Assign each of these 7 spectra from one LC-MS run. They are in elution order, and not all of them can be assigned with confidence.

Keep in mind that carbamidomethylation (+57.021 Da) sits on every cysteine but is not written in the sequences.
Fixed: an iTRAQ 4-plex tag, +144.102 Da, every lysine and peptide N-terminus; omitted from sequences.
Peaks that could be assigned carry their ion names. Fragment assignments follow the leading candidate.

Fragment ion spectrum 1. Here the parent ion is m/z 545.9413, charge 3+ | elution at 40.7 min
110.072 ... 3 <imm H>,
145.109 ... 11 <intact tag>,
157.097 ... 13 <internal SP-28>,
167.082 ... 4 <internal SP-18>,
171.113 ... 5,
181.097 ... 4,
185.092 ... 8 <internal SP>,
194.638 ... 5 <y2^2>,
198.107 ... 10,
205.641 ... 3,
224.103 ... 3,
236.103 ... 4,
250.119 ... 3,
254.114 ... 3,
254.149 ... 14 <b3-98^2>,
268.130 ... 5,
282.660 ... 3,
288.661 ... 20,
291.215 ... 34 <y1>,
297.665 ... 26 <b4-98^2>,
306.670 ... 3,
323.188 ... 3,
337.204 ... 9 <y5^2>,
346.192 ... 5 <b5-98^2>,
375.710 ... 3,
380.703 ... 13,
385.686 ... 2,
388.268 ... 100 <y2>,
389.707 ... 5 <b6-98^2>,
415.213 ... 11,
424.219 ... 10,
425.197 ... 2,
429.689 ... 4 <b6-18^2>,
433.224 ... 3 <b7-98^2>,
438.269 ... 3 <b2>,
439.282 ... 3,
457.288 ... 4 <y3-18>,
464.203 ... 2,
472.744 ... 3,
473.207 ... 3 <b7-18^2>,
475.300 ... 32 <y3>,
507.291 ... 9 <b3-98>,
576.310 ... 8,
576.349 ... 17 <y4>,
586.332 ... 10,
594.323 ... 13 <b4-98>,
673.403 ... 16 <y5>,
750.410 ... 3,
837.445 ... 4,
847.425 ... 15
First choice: RHS(ph)SPSSPTSPK
P(correct): 0.80
Next best: RHSS(ph)PSSPTSPK (prob. 0.15)
Positional isomers that this scan does not fully resolve.
Protein match: Cyclin-dependent kinase 14 (Cdk14, O35495) | Location: 117-128 | Species: Mus musculus | Observed mass: 1634.802 Da

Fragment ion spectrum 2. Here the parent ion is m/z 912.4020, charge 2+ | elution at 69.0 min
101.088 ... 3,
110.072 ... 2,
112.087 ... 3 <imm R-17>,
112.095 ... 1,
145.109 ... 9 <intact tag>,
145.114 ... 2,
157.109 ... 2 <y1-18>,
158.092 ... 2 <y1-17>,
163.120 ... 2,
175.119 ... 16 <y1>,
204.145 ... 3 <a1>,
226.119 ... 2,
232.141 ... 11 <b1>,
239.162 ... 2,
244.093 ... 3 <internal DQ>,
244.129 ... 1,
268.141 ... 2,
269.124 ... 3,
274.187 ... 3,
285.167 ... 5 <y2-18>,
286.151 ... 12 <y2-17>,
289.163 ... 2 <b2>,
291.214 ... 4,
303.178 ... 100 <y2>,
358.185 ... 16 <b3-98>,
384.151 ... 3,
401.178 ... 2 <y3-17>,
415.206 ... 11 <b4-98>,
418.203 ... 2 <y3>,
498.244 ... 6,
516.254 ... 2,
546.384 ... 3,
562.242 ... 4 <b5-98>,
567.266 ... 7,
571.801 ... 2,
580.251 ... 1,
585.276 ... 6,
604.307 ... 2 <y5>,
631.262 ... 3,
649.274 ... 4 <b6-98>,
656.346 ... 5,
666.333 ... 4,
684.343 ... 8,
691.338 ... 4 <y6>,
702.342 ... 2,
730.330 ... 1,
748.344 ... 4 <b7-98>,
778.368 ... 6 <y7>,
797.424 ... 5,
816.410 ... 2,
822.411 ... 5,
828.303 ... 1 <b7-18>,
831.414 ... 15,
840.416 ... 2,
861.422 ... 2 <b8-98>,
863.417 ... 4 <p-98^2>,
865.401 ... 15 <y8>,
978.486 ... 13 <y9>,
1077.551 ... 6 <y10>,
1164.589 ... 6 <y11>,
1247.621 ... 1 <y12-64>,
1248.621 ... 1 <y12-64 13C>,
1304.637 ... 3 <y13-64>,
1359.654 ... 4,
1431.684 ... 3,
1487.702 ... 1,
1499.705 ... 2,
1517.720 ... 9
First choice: SGS(ph)GM(ox)SVISSSSVDQR
P(correct): 0.99
Protein match: Intersectin-1 (Itsn1, Q9Z0R4) | Location: 313-328 | Species: Mus musculus | Observed mass: 1822.789 Da

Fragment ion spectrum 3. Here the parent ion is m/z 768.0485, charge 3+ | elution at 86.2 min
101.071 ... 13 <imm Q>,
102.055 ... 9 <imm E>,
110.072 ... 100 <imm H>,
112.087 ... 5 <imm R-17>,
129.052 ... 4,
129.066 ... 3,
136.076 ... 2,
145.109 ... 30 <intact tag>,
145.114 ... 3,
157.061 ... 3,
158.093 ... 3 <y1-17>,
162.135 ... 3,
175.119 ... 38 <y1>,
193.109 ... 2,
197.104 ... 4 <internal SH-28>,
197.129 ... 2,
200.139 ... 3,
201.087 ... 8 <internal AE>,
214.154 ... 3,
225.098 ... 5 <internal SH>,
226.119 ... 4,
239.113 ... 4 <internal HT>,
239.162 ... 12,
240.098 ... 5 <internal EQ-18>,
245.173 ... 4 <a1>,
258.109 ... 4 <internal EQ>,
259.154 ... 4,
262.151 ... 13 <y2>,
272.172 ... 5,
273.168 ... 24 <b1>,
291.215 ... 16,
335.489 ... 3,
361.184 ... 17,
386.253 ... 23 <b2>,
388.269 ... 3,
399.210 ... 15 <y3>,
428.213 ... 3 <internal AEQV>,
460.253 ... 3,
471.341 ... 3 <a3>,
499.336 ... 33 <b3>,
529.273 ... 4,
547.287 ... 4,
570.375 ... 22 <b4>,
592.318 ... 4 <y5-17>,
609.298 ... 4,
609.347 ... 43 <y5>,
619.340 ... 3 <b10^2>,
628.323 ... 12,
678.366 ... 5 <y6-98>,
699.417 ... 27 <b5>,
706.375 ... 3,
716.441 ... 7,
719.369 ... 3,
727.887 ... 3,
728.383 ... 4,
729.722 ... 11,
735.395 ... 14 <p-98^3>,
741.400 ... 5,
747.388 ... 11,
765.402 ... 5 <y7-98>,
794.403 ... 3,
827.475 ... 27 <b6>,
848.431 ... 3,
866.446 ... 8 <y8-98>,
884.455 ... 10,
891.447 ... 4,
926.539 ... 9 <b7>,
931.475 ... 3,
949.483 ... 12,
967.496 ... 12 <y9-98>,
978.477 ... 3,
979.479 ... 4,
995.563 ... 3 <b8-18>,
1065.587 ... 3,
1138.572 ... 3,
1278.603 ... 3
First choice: QLLAEQVSSHTTSS(ph)PLHSR
P(correct): 0.95
Protein match: Syntaxin-16 (Stx16, Q8BVI5) | Location: 22-40 | Species: Mus musculus | Observed mass: 2301.124 Da

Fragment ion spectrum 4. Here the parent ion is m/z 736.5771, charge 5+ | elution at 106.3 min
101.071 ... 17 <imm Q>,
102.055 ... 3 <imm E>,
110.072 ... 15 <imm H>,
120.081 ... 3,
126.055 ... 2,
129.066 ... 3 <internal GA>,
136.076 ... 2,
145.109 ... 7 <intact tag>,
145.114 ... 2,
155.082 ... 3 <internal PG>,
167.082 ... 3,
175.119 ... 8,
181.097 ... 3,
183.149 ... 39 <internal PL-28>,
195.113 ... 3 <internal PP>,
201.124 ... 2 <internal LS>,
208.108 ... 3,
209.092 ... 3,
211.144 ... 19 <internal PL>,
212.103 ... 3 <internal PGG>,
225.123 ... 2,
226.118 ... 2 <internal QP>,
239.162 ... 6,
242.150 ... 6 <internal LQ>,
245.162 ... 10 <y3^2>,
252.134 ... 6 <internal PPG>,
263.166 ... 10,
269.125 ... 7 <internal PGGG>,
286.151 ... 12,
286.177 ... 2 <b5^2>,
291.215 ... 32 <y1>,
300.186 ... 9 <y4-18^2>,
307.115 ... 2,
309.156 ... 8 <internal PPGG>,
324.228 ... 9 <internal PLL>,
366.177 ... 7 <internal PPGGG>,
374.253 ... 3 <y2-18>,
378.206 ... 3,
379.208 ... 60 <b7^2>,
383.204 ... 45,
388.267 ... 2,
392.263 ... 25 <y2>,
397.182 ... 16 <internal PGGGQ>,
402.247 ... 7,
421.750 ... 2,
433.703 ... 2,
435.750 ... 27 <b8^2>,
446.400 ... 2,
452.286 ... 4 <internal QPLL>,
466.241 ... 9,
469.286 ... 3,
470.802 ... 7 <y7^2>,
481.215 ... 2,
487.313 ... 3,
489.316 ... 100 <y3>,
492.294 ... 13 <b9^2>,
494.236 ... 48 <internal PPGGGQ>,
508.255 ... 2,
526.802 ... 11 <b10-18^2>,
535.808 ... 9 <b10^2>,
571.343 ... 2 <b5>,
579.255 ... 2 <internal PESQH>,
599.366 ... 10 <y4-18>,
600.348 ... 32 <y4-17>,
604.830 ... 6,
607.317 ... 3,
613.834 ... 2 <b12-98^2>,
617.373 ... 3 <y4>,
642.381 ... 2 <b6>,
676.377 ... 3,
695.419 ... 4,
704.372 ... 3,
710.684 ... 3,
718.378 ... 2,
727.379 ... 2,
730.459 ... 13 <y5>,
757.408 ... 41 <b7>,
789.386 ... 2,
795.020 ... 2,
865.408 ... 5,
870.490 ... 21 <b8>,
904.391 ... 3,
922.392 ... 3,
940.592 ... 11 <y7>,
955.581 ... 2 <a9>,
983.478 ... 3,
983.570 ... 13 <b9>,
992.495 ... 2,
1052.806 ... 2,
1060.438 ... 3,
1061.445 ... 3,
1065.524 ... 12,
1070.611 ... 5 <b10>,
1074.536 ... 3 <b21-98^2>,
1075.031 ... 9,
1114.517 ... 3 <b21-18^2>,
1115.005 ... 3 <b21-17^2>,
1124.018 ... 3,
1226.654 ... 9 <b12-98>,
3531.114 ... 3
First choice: RGAAAADLLSSS(ph)PESQHGGTQPPGGGQPLLQPTK
P(correct): 0.70
Next best: RGAAAADLLSS(ph)SPESQHGGTQPPGGGQPLLQPTK (prob. 0.15); other (prob. 0.15)
Positional isomers that this scan does not fully resolve.
Protein match: Tyrosine-protein phosphatase non-receptor type 23 (Ptpn23, Q6PB44) | Location: 1168-1201 | Species: Mus musculus | Observed mass: 3677.849 Da

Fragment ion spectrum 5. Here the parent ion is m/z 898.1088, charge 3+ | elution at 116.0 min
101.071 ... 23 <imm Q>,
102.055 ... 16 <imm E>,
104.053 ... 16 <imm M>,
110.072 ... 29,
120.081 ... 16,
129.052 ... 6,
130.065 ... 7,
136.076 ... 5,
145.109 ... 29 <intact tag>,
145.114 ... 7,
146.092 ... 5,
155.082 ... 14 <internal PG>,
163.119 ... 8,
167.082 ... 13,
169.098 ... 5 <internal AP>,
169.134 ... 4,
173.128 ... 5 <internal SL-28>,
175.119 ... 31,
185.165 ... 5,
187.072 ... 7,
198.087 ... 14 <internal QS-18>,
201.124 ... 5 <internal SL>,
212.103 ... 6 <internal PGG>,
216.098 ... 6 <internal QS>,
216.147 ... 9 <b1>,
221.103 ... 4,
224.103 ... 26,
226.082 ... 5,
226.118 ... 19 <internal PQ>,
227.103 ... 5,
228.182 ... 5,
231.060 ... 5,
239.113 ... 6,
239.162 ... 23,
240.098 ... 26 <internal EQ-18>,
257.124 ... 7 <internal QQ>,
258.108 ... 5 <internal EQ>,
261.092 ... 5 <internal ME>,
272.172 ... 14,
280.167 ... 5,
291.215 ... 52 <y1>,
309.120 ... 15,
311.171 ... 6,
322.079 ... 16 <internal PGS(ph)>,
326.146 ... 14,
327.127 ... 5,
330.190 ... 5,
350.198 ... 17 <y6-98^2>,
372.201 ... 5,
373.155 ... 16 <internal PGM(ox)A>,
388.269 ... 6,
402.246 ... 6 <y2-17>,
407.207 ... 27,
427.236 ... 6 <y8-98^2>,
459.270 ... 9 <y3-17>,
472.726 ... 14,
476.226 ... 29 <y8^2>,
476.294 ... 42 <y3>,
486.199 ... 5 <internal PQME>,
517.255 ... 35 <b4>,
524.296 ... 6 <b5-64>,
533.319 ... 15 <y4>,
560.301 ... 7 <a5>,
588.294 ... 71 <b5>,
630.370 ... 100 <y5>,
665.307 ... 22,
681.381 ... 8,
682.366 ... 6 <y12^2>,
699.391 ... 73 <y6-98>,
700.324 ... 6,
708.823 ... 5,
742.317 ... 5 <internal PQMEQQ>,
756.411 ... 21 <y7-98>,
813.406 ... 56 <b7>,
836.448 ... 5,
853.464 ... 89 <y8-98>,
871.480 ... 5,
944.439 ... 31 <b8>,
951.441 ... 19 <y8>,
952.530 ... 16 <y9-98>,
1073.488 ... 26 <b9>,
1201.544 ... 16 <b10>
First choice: APGM(ox)APQMEQQSLLVPGS(ph)PGGQK
P(correct): 0.99
Protein match: Centrosomal protein of 170 kDa protein B (Cep170b, Q80U49) | Location: 636-658 | Species: Mus musculus | Observed mass: 2691.305 Da

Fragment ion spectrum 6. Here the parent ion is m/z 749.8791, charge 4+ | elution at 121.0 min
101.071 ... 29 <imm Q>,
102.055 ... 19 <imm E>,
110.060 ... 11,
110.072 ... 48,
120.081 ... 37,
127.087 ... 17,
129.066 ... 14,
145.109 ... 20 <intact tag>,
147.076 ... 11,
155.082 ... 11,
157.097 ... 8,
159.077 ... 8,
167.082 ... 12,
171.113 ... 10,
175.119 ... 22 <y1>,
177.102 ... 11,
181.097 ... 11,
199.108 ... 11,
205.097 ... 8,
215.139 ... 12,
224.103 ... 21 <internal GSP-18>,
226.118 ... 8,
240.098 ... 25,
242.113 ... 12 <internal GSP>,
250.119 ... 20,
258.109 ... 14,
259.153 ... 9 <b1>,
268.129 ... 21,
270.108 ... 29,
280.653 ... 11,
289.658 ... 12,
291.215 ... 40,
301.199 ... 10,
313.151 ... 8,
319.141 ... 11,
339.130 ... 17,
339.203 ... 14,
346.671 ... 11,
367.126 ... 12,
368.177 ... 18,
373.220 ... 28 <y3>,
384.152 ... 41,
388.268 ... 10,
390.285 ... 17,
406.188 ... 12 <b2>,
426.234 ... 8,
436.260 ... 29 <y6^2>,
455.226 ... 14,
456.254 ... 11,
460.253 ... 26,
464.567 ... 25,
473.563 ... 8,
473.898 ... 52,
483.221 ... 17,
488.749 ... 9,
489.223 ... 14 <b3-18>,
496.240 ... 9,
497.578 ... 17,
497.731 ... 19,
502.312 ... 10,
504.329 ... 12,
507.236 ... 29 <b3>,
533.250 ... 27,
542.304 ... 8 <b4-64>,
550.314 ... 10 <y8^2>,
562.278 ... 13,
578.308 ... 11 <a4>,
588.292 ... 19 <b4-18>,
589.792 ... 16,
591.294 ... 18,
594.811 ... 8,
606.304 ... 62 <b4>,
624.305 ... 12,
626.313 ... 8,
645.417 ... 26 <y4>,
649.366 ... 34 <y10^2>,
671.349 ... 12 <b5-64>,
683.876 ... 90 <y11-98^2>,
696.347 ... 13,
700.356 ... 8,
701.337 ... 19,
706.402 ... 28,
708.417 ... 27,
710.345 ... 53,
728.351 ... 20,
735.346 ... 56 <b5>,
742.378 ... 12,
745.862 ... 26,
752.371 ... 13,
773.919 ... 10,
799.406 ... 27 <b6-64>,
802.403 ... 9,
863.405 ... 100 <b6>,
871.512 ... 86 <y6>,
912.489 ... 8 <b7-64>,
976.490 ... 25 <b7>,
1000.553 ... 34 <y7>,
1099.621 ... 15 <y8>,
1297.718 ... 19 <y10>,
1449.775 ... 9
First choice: NM(ox)TVEQLLTGSPTS(ph)PTVEPEKPTR
P(correct): 0.90
Next best: NM(ox)TVEQLLTGS(ph)PTSPTVEPEKPTR (prob. 0.05)
Positional isomers that this scan does not fully resolve.
Protein match: (E3-independent) E2 ubiquitin-conjugating enzyme UBE2O (Ube2o, Q6ZPJ3) | Location: 823-846 | Species: Mus musculus | Observed mass: 2995.487 Da

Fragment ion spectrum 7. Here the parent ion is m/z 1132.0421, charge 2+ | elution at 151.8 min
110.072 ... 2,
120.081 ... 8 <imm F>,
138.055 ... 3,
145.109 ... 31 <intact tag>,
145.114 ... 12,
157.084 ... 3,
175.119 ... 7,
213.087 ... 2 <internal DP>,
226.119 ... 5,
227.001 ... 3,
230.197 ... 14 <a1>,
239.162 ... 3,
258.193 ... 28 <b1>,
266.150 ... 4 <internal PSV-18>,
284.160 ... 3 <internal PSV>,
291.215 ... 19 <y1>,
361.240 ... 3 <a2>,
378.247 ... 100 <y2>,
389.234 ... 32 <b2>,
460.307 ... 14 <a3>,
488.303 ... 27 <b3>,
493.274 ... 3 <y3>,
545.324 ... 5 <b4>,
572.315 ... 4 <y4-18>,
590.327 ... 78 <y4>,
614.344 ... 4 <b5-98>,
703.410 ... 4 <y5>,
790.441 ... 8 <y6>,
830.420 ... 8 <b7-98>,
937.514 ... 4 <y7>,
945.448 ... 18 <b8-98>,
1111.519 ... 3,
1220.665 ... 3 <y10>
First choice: IMVGS(ph)TDDPSVFSLPDSK
P(correct): 0.70
Next best: IMVGST(ph)DDPSVFSLPDSK (prob. 0.30)
Positional isomers that this scan does not fully resolve.
Protein match: 5'-AMP-activated protein kinase subunit beta-2 (Prkab2, Q6PAM0) | Location: 34-51 | Species: Mus musculus | Observed mass: 2262.070 Da

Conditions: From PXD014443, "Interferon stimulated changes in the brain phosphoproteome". Sample origin: Mus musculus. The study asks how type I interferon (IFN-α) changes protein phosphorylation in the brain. Primary mouse microglia and astrocytes were treated with IFN-α for 0, 5, 15 and 30 min, and cerebella of transgenic GIFN39 mice with brain-targeted IFN-α production were compared with wild-type mice. Conditions were multiplexed with isobaric labels, and peptides were split into phospho-enriched and non-phosphorylated populations with HILIC fractionation. The sample: material: primary astrocytes; extract: singly phosphorylated peptides; fraction: 2. The peptides come from proteins digested with trypsin. MS used: Q Exactive.